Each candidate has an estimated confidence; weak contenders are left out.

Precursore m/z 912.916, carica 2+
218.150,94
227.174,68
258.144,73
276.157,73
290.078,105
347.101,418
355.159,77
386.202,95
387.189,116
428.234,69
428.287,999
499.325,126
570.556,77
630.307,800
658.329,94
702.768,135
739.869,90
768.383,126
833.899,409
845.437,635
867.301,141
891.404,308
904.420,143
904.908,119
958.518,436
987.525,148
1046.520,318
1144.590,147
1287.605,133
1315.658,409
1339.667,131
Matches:
- (+43.01)-DMGYGNWISKPQEEK, probability 99%
Mods: carbamylation on the N-terminus | Chemical formula: C79H117N21O27S | Calculated mass: 1823.8148 Da | Explained intensity: 58% | Cleavages seen: 9 of 14 | Protein match: Double-stranded RNA-specific adenosine deaminase (ADAR, P55265) | Order not shown by the fragments: G5-N6, S9-K10, P11-E13, E14-K15
Peak identities: {"258.144": "y2-H2O", "276.157": "y2", "290.078": "b2", "347.101": "b3", "355.159": "int(PQE)", "387.189": "y3-H2O", "630.307": "y5", "658.329": "y11(2+)", "739.869": "y12(2+)", "768.383": "y13(2+)", "833.899": "y14(2+)", "845.437": "y7", "867.301": "b7", "958.518": "y8", "1144.590": "y9", "1315.658": "y11"}

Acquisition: Sample origin: Homo sapiens. Experimental condition: material: cell lysate tryptic digest; method: 1D RP UHPLC-MS/MS, 480 min gradient. Proteolysis was carried out with trypsin. Which fragmentation method? HCD.